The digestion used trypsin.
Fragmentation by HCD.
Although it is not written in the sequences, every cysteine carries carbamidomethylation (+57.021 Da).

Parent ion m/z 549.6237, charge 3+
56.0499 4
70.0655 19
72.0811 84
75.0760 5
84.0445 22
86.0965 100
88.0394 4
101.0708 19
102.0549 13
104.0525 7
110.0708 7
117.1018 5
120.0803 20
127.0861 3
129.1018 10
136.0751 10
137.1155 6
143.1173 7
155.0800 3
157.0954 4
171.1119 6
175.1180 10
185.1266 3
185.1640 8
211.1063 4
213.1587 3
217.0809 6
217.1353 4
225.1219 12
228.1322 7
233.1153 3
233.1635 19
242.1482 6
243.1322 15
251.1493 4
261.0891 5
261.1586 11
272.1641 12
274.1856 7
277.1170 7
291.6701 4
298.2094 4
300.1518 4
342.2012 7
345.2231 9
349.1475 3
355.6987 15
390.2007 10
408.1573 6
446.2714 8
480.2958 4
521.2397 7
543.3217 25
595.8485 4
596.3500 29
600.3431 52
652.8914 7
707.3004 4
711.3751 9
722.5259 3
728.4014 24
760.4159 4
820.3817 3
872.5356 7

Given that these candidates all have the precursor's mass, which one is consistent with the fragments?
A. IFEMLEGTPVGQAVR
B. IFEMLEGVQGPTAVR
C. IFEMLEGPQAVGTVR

B. b and y ion matches: 7 for A, 12 for B and 6 for C.

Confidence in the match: almost certain, 99%
Matched peaks: 86.0965 -> immonium L/I; 72.0811 -> immonium V; 600.3431 -> y6; 543.3217 -> y5; 728.4014 -> y7; 84.0445 -> immonium E-H2O; 120.0803 -> immonium F; 233.1635 -> a2; 70.0655 -> immonium P; 101.0708 -> immonium Q; 243.1322 -> LE internal; 355.6987 -> y7-H2O 2+; 102.0549 -> immonium E; 225.1219 -> LE-H2O internal; 272.1641 -> y5 2+; 261.1586 -> b2; 175.1180 -> y1; 129.1018 -> GV-CO internal; 390.2007 -> b3; 345.2231 -> y3; 711.3751 -> y7-NH3; 446.2714 -> y4; 274.1856 -> y2; 521.2397 -> b4; 104.0525 -> immonium M; 228.1322 -> VQ internal; 277.1170 -> FE internal; 143.1173 -> AV-CO internal; 171.1119 -> AV internal; 408.1573 -> FEM internal; 261.0891 -> EM internal; 291.6701 -> y6-H2O 2+; 300.1518 -> LEG internal; 157.0954 -> GV internal; 820.3817 -> b7; 127.0861 -> GP-CO internal; 155.0800 -> GP internal